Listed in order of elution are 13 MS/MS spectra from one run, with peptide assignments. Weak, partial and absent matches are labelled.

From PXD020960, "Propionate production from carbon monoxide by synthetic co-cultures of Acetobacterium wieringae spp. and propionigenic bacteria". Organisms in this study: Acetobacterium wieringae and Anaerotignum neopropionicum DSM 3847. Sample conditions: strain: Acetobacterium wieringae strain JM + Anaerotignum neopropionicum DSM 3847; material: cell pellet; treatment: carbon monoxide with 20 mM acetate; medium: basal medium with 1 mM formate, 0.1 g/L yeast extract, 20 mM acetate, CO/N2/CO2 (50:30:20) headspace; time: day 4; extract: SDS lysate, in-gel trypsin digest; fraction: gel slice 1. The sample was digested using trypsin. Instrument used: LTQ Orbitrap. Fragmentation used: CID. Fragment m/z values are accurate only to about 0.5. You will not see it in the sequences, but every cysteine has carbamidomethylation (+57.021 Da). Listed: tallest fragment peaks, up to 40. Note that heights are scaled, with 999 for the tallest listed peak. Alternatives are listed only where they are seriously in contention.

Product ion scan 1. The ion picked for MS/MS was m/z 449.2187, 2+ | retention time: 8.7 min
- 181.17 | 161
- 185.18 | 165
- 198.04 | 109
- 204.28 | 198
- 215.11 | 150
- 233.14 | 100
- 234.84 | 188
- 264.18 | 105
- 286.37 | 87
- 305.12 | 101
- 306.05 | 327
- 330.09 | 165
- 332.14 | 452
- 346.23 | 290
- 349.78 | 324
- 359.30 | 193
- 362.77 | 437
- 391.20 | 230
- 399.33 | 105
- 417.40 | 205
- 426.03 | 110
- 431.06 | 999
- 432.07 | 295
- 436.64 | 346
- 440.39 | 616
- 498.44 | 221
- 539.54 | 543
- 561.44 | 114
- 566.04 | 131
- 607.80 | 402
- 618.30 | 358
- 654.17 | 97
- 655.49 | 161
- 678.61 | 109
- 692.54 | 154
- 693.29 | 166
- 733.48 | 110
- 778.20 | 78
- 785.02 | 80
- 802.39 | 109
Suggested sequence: no reliable match

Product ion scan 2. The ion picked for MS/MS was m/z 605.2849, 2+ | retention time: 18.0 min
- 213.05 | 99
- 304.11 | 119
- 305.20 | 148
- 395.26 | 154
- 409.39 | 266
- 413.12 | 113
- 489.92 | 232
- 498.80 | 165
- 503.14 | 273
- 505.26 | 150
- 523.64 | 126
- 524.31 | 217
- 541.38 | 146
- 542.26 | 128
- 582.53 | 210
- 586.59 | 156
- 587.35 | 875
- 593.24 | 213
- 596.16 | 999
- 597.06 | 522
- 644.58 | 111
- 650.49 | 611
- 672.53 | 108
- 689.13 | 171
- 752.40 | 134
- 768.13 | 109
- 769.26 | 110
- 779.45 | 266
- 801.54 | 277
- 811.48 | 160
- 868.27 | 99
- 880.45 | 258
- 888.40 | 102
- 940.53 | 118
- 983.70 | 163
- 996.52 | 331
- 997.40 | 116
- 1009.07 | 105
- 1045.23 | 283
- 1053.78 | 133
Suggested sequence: no peptide assigned

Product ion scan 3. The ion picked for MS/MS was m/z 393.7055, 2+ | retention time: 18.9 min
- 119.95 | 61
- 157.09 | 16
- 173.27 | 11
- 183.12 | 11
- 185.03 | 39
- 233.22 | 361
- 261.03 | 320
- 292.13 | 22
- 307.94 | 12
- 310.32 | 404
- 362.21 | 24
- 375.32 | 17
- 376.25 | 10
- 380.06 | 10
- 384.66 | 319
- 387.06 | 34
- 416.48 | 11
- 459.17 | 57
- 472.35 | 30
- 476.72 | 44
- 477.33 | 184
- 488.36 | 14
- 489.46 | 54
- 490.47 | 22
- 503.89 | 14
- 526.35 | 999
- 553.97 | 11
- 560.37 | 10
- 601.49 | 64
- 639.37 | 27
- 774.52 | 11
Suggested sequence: no peptide assigned

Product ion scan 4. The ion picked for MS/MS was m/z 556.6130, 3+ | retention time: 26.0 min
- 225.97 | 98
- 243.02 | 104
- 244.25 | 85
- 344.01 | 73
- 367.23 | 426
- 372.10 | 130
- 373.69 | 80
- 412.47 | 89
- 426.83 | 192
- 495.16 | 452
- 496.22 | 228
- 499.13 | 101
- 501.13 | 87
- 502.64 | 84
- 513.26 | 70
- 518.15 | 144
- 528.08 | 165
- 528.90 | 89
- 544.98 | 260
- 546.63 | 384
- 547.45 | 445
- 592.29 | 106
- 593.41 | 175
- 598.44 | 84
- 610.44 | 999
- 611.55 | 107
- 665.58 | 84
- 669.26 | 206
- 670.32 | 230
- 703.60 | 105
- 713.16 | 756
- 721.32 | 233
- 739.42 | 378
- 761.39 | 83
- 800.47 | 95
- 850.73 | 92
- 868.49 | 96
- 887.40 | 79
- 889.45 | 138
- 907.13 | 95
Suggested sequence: DKGGIFYSMGVTQHK, 0.95
PTMs: none
Theoretical neutral mass: 1666.8137 Da
Source protein: Formate dehydrogenase subunit alpha (fdhF, A0A1F2PKE7)
Order taken from the database: D1-K2, G3-Y7, G10-V11, Q13-H14
Interpreted peaks: y3 = 412.47, y4 = 513.26, y6 = 669.26, y13²⁺ = 713.16, b14²⁺ = 761.39, y7 = 800.47, b8 = 868.49, y8 = 887.40

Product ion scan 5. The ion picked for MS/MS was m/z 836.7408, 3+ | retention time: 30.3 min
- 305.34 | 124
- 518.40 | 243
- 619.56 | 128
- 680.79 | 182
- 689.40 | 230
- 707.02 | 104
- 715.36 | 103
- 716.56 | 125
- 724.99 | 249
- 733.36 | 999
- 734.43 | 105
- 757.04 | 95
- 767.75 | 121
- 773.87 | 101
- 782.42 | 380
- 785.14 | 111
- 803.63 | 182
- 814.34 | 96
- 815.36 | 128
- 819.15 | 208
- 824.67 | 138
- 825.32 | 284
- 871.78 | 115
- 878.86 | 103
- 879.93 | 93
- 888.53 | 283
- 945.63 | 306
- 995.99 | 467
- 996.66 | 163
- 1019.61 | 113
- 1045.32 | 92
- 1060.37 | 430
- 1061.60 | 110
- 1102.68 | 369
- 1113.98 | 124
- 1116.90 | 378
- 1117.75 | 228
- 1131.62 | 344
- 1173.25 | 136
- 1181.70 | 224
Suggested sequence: not identified

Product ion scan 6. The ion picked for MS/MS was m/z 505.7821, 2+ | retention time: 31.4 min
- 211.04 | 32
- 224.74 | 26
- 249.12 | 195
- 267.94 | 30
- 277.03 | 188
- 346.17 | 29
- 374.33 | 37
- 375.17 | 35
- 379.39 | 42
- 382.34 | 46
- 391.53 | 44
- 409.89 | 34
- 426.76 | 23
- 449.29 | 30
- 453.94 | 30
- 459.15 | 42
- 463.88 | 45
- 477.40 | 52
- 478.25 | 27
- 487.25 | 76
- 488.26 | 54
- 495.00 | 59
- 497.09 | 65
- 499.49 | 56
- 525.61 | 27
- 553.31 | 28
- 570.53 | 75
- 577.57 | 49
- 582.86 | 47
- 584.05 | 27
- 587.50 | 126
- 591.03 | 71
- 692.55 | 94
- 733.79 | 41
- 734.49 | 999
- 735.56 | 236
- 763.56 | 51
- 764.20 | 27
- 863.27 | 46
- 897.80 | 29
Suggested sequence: LYFEPLTK, 0.80; alternatively none of these, 0.20
Interpreted peaks: a2 = 249.12, b2 = 277.03, b4 = 553.31, y5 = 587.50, y6 = 734.49, y6 iso1 = 735.56, b6 = 763.56

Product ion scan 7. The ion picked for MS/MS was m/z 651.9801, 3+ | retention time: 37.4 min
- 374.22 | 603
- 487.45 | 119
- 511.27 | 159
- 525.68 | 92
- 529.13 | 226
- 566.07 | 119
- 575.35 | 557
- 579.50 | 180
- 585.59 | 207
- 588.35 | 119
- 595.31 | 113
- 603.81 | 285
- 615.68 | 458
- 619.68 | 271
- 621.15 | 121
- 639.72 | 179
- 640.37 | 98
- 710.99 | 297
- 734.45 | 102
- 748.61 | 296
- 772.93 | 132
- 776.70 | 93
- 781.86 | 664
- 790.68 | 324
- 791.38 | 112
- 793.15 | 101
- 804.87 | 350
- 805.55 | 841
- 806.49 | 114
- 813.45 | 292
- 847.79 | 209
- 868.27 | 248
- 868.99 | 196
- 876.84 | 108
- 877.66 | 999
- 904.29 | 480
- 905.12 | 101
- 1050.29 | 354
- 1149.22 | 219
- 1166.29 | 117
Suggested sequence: no confident match

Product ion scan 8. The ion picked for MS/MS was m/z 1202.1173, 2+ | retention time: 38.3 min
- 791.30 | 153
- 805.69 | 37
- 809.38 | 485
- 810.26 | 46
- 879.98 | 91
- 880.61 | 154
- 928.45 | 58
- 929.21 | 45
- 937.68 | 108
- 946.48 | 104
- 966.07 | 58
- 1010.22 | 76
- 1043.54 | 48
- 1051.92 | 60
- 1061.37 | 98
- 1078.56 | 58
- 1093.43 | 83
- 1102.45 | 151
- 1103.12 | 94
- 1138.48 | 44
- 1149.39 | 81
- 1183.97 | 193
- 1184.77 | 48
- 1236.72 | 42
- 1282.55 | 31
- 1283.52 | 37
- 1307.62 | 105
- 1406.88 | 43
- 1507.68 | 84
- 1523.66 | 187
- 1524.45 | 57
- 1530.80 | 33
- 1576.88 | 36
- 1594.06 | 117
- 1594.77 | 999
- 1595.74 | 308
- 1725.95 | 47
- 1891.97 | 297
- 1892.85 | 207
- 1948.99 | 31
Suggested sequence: unknown

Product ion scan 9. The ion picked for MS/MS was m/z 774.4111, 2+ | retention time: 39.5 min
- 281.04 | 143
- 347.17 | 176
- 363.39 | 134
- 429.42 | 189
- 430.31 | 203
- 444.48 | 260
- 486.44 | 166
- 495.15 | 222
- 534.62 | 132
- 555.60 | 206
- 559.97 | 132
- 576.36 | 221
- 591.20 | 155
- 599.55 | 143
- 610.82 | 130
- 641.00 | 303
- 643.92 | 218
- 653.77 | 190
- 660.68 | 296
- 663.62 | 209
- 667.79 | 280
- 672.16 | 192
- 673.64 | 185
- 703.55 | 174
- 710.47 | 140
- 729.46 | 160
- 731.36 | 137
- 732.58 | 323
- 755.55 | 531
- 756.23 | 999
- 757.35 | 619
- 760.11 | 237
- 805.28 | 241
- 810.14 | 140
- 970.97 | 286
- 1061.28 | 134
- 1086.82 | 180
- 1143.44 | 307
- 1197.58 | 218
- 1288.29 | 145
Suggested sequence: no confident match

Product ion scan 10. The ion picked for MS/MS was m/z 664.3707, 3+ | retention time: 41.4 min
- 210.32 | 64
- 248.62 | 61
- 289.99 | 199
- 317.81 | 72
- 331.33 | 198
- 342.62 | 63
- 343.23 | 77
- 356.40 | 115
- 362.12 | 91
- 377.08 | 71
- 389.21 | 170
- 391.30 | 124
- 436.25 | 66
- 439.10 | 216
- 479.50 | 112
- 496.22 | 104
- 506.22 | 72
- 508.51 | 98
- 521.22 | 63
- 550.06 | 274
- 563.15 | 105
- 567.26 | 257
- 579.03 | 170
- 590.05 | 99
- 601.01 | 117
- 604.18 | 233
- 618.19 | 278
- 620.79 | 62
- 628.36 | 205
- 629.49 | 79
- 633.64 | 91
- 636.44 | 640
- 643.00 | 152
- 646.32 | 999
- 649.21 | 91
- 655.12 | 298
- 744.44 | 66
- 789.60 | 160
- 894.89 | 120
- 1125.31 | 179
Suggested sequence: no confident match

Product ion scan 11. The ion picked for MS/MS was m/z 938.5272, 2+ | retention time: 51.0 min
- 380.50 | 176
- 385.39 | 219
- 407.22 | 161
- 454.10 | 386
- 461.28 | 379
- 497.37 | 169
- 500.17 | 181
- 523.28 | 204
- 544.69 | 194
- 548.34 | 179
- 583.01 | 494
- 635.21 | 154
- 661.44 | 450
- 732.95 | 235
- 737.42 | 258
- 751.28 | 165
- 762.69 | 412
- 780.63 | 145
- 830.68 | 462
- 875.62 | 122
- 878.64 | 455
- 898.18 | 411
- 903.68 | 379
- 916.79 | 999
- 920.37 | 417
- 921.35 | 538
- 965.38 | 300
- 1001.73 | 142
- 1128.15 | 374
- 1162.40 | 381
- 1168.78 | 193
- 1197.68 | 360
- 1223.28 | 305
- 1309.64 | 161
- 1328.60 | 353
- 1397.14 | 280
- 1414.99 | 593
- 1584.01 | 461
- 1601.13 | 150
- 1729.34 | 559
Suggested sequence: LTAVDTLLSSLTLSDAQK, 0.70; alternatively none of these, 0.30
Interpreted peaks: b4 = 385.39, y4 = 461.28, b5 = 500.17, y5 = 548.34, y6 = 661.44, y14-H2O²⁺ = 737.42, y7 = 762.69, y8 = 875.62, b10 = 1001.73, y11 = 1162.40, b12-H2O = 1197.68, b13 = 1328.60

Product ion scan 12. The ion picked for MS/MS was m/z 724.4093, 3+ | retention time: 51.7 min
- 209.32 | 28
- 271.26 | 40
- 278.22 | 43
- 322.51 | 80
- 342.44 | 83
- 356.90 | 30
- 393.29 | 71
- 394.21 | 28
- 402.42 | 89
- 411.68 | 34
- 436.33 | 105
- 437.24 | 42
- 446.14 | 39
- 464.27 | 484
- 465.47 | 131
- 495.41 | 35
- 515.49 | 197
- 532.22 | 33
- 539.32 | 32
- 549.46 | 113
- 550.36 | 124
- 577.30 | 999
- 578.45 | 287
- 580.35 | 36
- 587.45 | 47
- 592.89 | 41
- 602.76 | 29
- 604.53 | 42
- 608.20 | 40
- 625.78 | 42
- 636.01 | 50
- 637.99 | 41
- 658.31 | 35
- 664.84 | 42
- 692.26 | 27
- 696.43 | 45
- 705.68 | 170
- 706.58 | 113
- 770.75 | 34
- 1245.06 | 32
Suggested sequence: unassigned

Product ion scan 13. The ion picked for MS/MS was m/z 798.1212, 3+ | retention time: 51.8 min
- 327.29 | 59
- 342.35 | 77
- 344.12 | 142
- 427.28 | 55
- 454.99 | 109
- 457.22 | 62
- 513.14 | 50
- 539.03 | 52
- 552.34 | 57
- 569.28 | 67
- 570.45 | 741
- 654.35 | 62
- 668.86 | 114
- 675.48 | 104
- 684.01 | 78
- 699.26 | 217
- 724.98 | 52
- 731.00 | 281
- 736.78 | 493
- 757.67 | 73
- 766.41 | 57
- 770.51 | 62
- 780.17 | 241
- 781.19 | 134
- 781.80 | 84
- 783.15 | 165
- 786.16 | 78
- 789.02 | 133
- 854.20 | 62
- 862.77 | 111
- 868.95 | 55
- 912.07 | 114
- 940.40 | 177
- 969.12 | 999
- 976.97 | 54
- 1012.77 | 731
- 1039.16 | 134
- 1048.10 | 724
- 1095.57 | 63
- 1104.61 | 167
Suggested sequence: IAPSGEILEAKNIILATGAHAFR, 0.25; alternatively none of these, 0.75
Interpreted peaks: b7 or b13²⁺ = 668.86, b8 = 781.80, y19²⁺ = 1012.77